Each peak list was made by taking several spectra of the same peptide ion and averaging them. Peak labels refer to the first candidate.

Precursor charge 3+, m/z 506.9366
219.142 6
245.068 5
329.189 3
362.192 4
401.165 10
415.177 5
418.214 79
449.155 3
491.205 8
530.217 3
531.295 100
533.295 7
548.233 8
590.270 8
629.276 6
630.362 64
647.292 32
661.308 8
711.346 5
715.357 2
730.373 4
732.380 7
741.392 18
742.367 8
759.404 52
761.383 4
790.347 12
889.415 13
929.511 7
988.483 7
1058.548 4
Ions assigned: 418.214 [y3]; 531.295 [y4]; 630.362 [y5]; 759.404 [y6]; 929.511 [y8]; 1058.548 [y9]; 590.270 [b5]; 647.292 [b6]; 889.415 [b8]; 988.483 [b9]; 741.392 [y6-H2O]; 629.276 [b6-H2O]; 742.367 [b7-H2O]; 245.068 [int(DE)]; 401.165 [int(VDEG)]; 415.177 [int(DEGL)]; 491.205 [int(FVDE)]
Interpretation: VFVDEGLEVLGWR (confident, 99%)
Formula: C71H107N17O20; Theoretical neutral mass: 1517.7878 Da; Explained intensity: 85%; From protein: Ferredoxin-dependent glutamate synthase, chloroplastic (GLSF, P23225); Protein's organism: Zea mays; Residues whose order the peaks leave open: V1-D4, G11-R13

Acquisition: Species of origin: Zea mays. Fragmentation = CID.